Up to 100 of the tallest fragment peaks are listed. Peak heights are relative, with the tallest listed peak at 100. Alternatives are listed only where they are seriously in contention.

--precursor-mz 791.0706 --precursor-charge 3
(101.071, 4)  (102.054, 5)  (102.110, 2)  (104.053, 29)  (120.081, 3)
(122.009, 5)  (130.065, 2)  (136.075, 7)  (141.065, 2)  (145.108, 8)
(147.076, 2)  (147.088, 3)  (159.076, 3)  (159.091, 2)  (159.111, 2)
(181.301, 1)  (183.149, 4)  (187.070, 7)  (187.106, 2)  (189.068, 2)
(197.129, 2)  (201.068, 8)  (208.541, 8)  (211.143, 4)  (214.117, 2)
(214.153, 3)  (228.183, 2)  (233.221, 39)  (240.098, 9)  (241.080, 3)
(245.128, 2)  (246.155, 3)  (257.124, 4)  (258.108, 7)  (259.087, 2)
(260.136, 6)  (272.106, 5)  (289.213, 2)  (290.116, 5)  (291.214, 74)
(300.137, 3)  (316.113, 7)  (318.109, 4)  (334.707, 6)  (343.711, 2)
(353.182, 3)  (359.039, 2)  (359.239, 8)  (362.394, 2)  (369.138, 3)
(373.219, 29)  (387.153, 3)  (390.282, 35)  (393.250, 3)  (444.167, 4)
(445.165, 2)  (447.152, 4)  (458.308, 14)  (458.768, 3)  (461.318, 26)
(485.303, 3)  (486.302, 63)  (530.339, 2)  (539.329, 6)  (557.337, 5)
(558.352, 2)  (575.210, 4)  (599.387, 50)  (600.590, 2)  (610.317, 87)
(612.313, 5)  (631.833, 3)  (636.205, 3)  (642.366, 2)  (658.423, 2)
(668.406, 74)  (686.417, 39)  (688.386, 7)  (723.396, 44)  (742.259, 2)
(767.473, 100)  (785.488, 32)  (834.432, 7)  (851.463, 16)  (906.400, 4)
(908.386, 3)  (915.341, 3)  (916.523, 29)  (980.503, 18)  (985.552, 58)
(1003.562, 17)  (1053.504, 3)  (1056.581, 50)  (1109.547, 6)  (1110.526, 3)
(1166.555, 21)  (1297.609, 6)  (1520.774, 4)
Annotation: 101.071 [Imm-Q] | 102.054 [Imm-E] | 104.053 [Imm-M] | 141.065 [internal SA-H2O] | 145.108 [tag ion] | 159.076 [internal SA] | 159.111 [internal SV-CO] | 187.070 [internal GE] | 187.106 [internal SV] | 189.068 [internal MG] | 240.098 [internal EQ-H2O] | 258.108 [internal EQ] | 260.136 [b1] | 272.106 [internal MSA-H2O] | 290.116 [internal MSA] | 291.214 [y1] | 316.113 [internal GEE] | 318.109 [internal MGE] | 369.138 [internal EEQ-H2O] | 373.219 [b2] | 387.153 [internal EEQ] | 390.282 [y2] | 447.152 [internal MGEE] | 458.308 [a3] | 461.318 [y3] | 486.302 [b3] | 599.387 [b4] | 610.317 [y4] | 658.423 [a5] | 668.406 [b5-H2O] | 686.417 [b5] | 723.396 [y5] | 767.473 [b6-H2O] | 785.488 [b6] | 834.432 [y6-NH3] | 851.463 [y6] | 916.523 [b7] | 980.503 [y7] | 985.552 [b8-H2O] | 1003.562 [b8] | 1056.581 [b9-H2O] | 1109.547 [y8] | 1166.555 [y9] | 1297.609 [y10]
Plausible peptides:
  [iTRAQ4plex]-DLILSVMSAMGEEQIC[Methylthio]AVK[iTRAQ4plex] (high, 99%)
Modifications: an iTRAQ 4-plex tag on the N-terminus, methylthio (MMTS) blocking on C16 and an iTRAQ 4-plex tag on K19
Elemental formula: C95[13C]6H175N23[15N]2O31S4
Calculated monoisotopic mass: 2370.1911 Da
Precursor error: -0.5 ppm
Matched intensity: 82%
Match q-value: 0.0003
Measured neutral mass: 2370.190 Da

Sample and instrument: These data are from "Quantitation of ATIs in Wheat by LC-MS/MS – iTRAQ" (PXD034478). Species listed for the study: Triticum aestivum and Triticum turgidum subsp. durum. Amylase/trypsin inhibitors (ATIs) were silenced in common wheat (Bobwhite, by RNAi) and durum wheat (Svevo, by CRISPR-Cas9 editing), and controls and silenced lines were compared by several LC-MS/MS quantitation approaches. In this iTRAQ dataset each durum or common wheat repetition combined the control cultivar (two channels) and one silenced line (two channels) in a 4-plex, fractionated into 12 high-pH fractions. Recorded for this sample: material: wholemeal flour (grain); extract: total extractable protein (50% 1-propanol, Tris-HCl, DTT), tryptic peptides; itraq mix: control cultivar (114, 116) and ATI-silenced line (115, 117). Digestion enzyme: trypsin. The measurements were made on Q Exactive HF.